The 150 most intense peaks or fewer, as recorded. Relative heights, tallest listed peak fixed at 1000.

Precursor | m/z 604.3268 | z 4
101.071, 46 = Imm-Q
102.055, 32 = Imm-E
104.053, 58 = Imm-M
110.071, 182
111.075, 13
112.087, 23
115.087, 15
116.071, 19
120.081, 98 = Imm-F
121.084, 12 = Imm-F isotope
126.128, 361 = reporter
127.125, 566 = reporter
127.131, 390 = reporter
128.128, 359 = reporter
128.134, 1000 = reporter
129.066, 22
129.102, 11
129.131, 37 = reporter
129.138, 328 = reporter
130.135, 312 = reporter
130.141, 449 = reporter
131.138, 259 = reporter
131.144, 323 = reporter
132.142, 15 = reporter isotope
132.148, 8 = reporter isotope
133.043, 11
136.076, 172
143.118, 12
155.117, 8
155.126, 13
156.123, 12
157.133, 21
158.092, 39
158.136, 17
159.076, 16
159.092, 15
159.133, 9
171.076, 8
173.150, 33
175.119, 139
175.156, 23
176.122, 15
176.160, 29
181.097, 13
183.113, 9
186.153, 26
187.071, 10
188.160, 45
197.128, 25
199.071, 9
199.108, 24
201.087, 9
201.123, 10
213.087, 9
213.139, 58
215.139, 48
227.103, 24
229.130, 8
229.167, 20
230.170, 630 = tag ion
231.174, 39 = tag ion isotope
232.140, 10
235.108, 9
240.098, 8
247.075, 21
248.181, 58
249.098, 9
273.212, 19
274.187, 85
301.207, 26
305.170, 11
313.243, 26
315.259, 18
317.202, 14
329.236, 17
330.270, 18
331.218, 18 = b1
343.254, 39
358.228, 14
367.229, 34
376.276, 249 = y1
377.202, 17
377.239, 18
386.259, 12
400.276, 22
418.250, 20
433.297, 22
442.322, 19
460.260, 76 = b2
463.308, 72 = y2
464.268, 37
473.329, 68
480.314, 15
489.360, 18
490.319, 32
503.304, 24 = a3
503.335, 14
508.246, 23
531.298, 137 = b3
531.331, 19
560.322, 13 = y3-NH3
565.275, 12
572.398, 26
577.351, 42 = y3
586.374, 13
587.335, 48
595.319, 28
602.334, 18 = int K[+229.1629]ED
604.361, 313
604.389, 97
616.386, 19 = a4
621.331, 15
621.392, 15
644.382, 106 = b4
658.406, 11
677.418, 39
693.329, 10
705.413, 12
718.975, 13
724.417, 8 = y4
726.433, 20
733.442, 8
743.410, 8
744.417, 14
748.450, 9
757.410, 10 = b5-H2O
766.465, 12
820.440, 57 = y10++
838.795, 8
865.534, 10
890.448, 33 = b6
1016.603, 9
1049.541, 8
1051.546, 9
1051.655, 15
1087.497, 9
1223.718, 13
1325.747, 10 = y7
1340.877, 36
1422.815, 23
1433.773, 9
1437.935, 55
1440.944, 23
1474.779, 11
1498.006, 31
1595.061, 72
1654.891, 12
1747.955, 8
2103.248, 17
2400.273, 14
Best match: [+229.1629]-TEALMDAQK[+229.1629]EDFNSK[+229.1629]
Probability correct: 0.99
Mods: a TMT 6/10/11-plex tag on the N-terminus, a TMT 6/10/11-plex tag on K9 and a TMT 6/10/11-plex tag on K15 | Molecular formula: C96[13C]12H175N22[15N]3O34S | Theoretical neutral mass: 2413.2768 Da | Precursor error: +0.6 ppm | Matched intensity: 66% | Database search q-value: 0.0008 | Protein's organism: Homo sapiens | Measured neutral mass: 2413.278 Da

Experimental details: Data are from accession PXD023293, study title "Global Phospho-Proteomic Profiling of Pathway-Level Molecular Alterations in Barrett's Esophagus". Material from Homo sapiens was analysed. Experimental condition: material: esophageal biopsy; multiplexed: Barrett's esophagus, paired adjacent normal and non-Barrett's control biopsies. The peptides result from digestion with trypsin. Instrument | Q Exactive HF-X. Charge deconvolution was applied to those fragments whose charge was readable.